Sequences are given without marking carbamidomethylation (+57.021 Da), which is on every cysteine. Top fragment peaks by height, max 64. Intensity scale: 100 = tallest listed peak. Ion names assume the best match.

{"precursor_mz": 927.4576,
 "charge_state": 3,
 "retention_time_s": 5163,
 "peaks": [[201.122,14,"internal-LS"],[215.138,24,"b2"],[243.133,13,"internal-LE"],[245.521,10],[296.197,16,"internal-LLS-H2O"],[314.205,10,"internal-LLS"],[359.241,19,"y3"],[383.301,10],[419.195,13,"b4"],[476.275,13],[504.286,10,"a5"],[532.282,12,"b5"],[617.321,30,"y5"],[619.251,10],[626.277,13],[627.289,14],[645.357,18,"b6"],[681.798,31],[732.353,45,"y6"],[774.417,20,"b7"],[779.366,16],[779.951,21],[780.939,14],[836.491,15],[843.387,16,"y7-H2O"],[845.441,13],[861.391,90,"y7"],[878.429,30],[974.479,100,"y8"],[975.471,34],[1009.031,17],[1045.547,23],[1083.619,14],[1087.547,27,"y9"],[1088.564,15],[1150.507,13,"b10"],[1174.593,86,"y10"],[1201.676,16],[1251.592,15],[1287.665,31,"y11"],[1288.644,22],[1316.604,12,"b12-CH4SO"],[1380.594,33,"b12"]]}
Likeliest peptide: ITGM[Oxidation]LLEM[Oxidation]DNTELLSLLEDEEALR
Chance of being right: 99%
Other candidates: none
Modifications: oxidation on M4 and oxidation on M8 | Chemical formula: C117H198N28O45S2 | Monoisotopic mass: 2779.3507 Da | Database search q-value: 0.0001 | Protein match: Polyadenylate-binding protein (ASPBRDRAFT_119992, A0A1L9UU64) | Residues whose order the peaks leave open: I1-T2, G3-M4, M8-N10, T11-E12, A22-R24

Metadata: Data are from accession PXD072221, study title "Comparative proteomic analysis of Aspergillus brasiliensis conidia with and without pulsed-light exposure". organism=Aspergillus brasiliensis CBS 101740. Sample conditions: strain: CBS 101740; material: conidia; treatment: untreated control; dose: 0 J/cm2. Proteins were digested with trypsin. Mass spectrometer: Q Exactive HF.